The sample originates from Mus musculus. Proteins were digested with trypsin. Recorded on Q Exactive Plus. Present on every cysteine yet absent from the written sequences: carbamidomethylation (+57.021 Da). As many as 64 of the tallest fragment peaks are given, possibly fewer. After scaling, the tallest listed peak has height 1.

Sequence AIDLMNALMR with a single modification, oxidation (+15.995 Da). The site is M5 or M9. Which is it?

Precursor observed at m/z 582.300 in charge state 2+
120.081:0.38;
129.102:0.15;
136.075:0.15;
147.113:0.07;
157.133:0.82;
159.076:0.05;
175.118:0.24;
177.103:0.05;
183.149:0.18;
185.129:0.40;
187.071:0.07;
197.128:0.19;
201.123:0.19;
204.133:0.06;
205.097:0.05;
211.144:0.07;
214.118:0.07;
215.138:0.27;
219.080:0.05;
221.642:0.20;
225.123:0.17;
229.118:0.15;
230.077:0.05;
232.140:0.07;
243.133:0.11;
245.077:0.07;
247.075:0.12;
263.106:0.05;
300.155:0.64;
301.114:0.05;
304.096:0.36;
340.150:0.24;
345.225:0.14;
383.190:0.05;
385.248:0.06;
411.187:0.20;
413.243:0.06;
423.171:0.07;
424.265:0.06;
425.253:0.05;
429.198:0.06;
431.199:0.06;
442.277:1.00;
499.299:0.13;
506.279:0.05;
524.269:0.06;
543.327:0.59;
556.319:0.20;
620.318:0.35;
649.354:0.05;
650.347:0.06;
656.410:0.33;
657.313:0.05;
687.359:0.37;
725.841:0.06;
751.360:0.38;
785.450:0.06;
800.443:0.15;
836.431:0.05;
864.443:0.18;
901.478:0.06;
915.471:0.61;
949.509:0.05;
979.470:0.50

M9 bears the modification, and the peptide is AIDLMNALM(+15.99)R. Looking at y4 at 506.279 and y5 at 620.318, the match is with M9, not with M5.

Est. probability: 0.99
Labelled peaks:
157.133  a2
175.118  y1
185.129  b2
300.155  b3
385.248  a4
413.243  b4
442.277  y4-CH4SO
506.279  y4
556.319  y5-CH4SO
620.318  y5
687.359  y6-CH4SO
751.360  y6
800.443  y7-CH4SO
864.443  y7
915.471  y8-CH4SO
979.470  y8